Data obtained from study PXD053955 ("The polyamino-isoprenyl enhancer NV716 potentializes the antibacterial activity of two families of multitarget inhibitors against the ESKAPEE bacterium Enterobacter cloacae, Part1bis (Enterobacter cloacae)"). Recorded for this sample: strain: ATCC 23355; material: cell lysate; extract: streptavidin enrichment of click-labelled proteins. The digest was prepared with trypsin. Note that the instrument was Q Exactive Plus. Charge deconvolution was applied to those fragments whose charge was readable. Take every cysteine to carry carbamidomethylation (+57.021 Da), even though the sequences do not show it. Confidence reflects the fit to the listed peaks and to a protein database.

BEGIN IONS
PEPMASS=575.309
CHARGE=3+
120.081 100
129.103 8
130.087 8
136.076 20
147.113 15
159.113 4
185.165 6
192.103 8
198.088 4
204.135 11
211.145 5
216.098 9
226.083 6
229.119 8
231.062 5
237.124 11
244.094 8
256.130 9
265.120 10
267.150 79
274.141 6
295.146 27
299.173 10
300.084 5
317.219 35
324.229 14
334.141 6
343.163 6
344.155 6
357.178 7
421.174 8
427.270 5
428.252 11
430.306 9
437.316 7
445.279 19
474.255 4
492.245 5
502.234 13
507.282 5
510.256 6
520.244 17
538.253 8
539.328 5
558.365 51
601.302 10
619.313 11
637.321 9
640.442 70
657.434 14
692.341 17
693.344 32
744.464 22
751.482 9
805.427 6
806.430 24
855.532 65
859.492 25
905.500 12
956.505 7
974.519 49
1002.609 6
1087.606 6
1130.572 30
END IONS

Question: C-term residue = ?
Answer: Residue: lysine (K).

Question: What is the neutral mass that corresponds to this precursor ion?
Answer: Evaluating 3 × (m/z − 1.00728) gives 1722.905 Da.

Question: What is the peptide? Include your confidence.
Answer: YTSSVVIDDSVIQGIK (99%)

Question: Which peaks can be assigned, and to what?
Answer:
y1-H2O+: 129.103
y1-NH3+: 130.087
immonium Y: 136.076
y1+: 147.113
y3++: 159.113
a2+: 237.124
internal SSV-H2O: 256.130
b2+: 265.120
internal SSV: 274.141
internal IQG: 299.173
y3+: 317.219
b3-H2O+: 334.141
b4-H2O+: 421.174
y4-H2O+: 427.270
y4-NH3+: 428.252
y4+: 445.279
a5+: 510.256
b5-H2O+: 520.244
b5+: 538.253
y5+: 558.365
b6-H2O+: 619.313
b6+: 637.321
y6+: 657.434
y7+: 744.464
y8+: 859.492
y9-H2O+: 956.505
y9+: 974.519
y10+: 1087.606